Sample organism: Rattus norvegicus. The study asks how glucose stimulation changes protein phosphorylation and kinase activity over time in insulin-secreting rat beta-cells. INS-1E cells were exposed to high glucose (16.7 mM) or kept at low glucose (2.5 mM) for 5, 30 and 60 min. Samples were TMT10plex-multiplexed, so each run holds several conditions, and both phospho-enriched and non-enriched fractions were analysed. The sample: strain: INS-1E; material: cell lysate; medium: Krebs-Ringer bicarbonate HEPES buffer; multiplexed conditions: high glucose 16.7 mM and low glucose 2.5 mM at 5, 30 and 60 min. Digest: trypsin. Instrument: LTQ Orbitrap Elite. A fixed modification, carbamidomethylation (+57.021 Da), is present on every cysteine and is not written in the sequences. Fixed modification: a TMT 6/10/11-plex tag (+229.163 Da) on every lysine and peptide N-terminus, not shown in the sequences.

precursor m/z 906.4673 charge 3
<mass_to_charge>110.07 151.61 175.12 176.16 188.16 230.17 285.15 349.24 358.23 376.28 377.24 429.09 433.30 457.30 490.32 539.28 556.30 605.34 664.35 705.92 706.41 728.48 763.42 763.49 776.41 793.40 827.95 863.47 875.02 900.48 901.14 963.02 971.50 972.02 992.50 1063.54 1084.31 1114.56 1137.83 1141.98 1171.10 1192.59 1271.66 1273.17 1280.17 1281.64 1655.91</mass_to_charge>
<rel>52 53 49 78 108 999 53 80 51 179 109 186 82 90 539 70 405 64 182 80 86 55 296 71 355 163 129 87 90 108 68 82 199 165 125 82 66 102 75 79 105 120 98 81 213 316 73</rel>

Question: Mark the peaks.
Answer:
- y1 +K, 376.28
- y2 +N, 490.32
- y3 +D, 605.34
- y6 +GGG, 776.41
- y8 +TD, 992.50
- y9 +A, 1063.54
- y10 +E, 1192.59
- y14++, 963.02
- y18++, 1171.10
- b1 +F, 377.24
- b4 +GTE, 664.35
- b5 +E, 793.40
- b8++ +LFK, 705.92
- b9++ +D, 763.42
- b10++ +E, 827.95
- b11++ +A, 863.47
- b13++ +TD, 971.50
- b17++, 1114.56
- a1, 349.24
- parent-H2O+++, 900.48
- b8++ isotope, 706.41

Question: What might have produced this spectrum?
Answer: FGTEELFKDEATDGGGDNK (prob. 99%)

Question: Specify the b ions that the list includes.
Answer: b1, b4, b5, b8, b9, b10, b11, b13 and b17.

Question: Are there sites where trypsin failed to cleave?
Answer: 1; cleavage was missed after K8.

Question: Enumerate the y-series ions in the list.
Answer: y1, y2, y3, y6, y8, y9, y10, y14 and y18.

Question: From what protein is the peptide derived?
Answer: Chromodomain-helicase-DNA-binding protein 4 (Chd4, E9PU01), residues 1221 to 1239.